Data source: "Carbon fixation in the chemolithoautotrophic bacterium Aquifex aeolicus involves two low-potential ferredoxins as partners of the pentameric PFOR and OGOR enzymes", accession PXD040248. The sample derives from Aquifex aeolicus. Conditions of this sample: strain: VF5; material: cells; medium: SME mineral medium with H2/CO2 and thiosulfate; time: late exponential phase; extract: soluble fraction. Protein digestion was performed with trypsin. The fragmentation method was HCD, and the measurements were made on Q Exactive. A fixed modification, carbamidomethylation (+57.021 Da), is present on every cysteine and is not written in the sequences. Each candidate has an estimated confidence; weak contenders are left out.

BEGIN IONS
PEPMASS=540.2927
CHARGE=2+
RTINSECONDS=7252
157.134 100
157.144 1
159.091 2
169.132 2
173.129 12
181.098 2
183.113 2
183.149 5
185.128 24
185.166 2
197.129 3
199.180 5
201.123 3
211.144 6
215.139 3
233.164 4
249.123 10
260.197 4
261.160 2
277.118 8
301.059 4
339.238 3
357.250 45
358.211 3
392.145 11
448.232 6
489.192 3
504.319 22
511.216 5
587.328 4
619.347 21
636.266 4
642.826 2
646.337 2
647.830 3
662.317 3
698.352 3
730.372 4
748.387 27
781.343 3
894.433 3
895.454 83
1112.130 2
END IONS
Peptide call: AIFEDFPIK - very strong, 99%
PTMs: none | Elemental formula: C53H78N10O14 | Bond coverage: 6 of 8 | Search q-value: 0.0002 | Protein match: Hydroxymethylpyrimidine/phosphomethylpyrimidine kinase (thiD, O67772)
Peak assignments: 157.134 = a2, 183.149 = PI-CO internal, 185.128 = b2, 211.144 = PI internal, 233.164 = IF-CO internal, 249.123 = FE-CO internal, 260.197 = y2, 261.160 = IF internal, 277.118 = FE internal, 339.238 = y3-H2O, 357.250 = y3, 358.211 = FPI internal, 392.145 = FED internal, 448.232 = y7²⁺, 504.319 = y4, 619.347 = y5, 730.372 = y6-H2O, 748.387 = y6, 895.454 = y7